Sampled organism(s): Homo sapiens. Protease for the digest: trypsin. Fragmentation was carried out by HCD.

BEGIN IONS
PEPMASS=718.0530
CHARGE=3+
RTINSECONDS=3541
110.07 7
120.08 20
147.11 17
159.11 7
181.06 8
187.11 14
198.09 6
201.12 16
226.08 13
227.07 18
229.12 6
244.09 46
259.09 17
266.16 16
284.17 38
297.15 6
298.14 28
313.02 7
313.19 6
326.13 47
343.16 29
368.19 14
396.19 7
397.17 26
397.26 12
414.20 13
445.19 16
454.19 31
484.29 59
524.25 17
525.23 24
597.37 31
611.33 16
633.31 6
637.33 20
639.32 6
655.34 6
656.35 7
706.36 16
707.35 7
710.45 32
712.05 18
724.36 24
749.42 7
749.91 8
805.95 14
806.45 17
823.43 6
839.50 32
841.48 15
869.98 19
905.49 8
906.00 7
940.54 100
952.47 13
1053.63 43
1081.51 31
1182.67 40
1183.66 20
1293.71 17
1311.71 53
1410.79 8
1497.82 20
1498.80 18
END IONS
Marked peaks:
y_1 +K: 147.11
y_2 +H: 284.17
y_3 +L: 397.26
y_4 +S: 484.29
y_5 +L: 597.37
y_6 +L: 710.45
y_7 +E: 839.50
y_8 +T: 940.54
y_9 +I: 1053.63
y_10 +E: 1182.67
y_11 +E: 1311.71
y_11(2+): 656.35
y_12 +V: 1410.79
y_13 +S: 1497.82
y_13(2+): 749.42
y_14(2+) +L: 805.95
y_15(2+) +A: 841.48
y_16(2+) +G: 869.98
y_17(2+) +A: 905.49
b_2 +QD: 244.09
b_3 +V: 343.16
b_4 +A: 414.20
b_7 +GAL: 655.34
y_2-H2O: 266.16
y_11-H2O: 1293.71
b_2-H2O: 226.08
b_2-NH3: 227.07
b_3-NH3: 326.13
b_4-H2O: 396.19
b_4-NH3: 397.17
b_5-NH3: 454.19
b_6-H2O: 524.25
b_6-NH3: 525.23
b_7-H2O: 637.33
b_8-H2O: 724.36
b_9-H2O: 823.43
b_10-H2O: 952.47
b_11-H2O: 1081.51
prec-H2O(3+): 712.05
int. SV-CO: 159.11
int. SV: 187.11
int. LS: 201.12
int. VE: 229.12
int. EE: 259.09
int. AGAL: 313.19
int. SVEE: 445.19
immonium H: 110.07
Putative IDs:
1. QDVAGALSVEEITELLSLHK (99%)
Modified residues: none; Precursor error: -2.4 ppm; Explained intensity: 83%; Bonds covered: 18 of 19; Source protein: E3 ubiquitin-protein ligase TRIM23 (TRIM23, P36406); Protein positions: 515-534; Protein's organism: Homo sapiens; Stretches of unproven order: Q1-D2